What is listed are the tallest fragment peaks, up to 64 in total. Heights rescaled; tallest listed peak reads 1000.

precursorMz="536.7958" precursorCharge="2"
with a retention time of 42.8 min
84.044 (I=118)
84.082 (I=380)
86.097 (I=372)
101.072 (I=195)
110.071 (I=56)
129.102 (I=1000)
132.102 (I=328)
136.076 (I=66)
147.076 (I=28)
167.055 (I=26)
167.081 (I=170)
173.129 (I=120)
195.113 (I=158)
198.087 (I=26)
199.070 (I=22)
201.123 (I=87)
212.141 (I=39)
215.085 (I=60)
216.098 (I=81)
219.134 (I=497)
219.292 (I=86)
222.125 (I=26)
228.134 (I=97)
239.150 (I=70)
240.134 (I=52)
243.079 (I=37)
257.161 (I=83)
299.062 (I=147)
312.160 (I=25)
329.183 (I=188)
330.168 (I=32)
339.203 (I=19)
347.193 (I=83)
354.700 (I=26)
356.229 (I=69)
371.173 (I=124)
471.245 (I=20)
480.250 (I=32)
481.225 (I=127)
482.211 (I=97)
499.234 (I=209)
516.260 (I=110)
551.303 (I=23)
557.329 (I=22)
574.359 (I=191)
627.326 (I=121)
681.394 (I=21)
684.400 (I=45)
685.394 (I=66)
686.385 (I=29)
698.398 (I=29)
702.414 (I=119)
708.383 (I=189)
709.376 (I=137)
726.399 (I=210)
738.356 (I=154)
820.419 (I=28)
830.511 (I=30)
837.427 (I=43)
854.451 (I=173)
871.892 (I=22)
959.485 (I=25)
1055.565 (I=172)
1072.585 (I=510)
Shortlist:
1. [Gln->pyro-Glu]-QMKQKVQSL, very high
Modified residues: cyclisation to pyroglutamate on the N-terminus
Molecular formula: C46H81N13O14S
Share of listed intensity explained: 66%
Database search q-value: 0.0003
From protein: Endoplasmic reticulum membrane sensor NFE2L1 (NFE2L1, Q14494)
Taxon: Homo sapiens
Neutral mass: 1071.577 Da
Fragment matches:
1072.585  p
219.134  y2
84.082  imm(K-NH3)
86.097  imm(L/I)
132.102  y1
726.399  b6
499.234  b4
101.072  imm(Q)
574.359  y5
708.383  b6-H2O
329.183  y3-H2O
854.451  b7
709.376  b6-NH3
481.225  b4-H2O
371.173  b3
627.326  b5
702.414  y6
84.044  a1
228.134  internal VQ
482.211  b4-NH3
201.123  y2-H2O
347.193  y3
257.161  internal KQ
216.098  internal QS
356.229  internal QKV
685.394  y6-NH3
215.085  a2
684.400  y6-H2O
837.427  b7-NH3
243.079  b2
330.168  y3-NH3
830.511  y7
698.398  a6
198.087  internal QS-H2O
354.700  b6-H2O²⁺
557.329  y5-NH3
471.245  b8²⁺

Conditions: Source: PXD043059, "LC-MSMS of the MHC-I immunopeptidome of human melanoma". The sample analysed here came from Homo sapiens. Experimental condition: extract: MHC class I immunoprecipitated peptides. There was no protease digestion in this experiment. Recorded on orbitrap.